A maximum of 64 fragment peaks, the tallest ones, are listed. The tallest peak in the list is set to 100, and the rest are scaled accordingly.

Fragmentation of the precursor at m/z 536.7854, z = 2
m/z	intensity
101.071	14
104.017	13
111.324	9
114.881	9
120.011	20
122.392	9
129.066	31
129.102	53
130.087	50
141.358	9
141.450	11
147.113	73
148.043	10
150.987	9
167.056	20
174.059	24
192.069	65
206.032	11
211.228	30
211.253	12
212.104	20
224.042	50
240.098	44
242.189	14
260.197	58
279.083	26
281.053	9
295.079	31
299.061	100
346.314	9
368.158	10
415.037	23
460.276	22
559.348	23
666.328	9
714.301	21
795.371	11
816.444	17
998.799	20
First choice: QQQEVAELK (very high)
Precursor mass error: +0.2 ppm
Intensity explained: 39%
Bond coverage: 5 of 8
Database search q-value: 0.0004
Species: Bacillus subtilis
Stretches of unproven order: Q3-E4, A6-E7
Annotated peaks: 101.071 = a1, 129.102 = y1-H2O, 130.087 = y1-NH3, 147.113 = y1, 240.098 = b2-NH3, 260.197 = y2, 368.158 = b3-NH3, 460.276 = y4, 559.348 = y5, 666.328 = b6-H2O, 795.371 = b7-H2O, 816.444 = y7

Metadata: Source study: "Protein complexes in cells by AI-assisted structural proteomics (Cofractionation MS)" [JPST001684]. Derived from Bacillus subtilis subsp. subtilis str. 168. The peptides come from proteins digested with trypsin. The mass spectrometer was Q Exactive.